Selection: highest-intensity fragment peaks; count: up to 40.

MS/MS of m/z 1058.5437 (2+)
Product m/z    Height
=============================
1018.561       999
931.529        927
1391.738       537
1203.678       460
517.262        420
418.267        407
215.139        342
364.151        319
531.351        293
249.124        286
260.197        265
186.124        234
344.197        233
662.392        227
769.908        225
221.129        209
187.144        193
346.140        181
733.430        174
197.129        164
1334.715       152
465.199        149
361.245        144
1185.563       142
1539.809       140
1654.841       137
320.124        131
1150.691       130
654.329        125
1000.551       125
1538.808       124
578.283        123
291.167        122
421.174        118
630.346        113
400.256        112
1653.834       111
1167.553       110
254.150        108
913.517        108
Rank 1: ITFTDFGMK[Carbamidomethyl]SPTAMLGTIK
Match confidence: 0.90
Competing matches: -
Calculated mass: 2115.0744 Da | Mass error: -0.7 ppm | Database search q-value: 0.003 | Protein: Lipid/polyisoprenoid-binding YceI-like domain-containing protein (Fjoh_1780, A5FJ04) | Protein positions: 159-177 | Taxon: Flavobacterium johnsoniae | Stretches of unproven order: I1-T2, F3-T4, P11-T12, I18-K19
Interpreted peaks: 260.197: y2, 361.245: y3, 418.267: y4, 531.351: y5, 662.392: y6, 733.430: y7, 931.529: y9, 1018.561: y10, 1203.678: y11, 1334.715: y12, 1391.738: y13, 1538.808: y14, 769.908: y14^2, 1653.834: y15, 215.139: b2, 578.283: b5, 1185.563: b10, 400.256: y4-18, 913.517: y9-18, 1000.551: y10-18, 197.129: b2-18, 344.197: b3-18, 1167.553: b10-18, 187.144: a2, 221.129: int. TF-28, 249.124: int. TF, 320.124: int. DFG, 346.140: int. FTD-18, 364.151: int. FTD, 421.174: int. TDFG, 465.199: int. TFTD, 1539.809: y14 M+1, 1654.841: y15 M+1

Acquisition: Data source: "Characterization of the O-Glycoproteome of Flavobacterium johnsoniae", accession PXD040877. Organism of origin: Flavobacterium johnsoniae UW101. Sample details: strain: UW101; extract: SDS-PAGE gel bands, trypsin digest. Proteolysis: trypsin. The mass spectrometer used for acquisition was Orbitrap Fusion Lumos.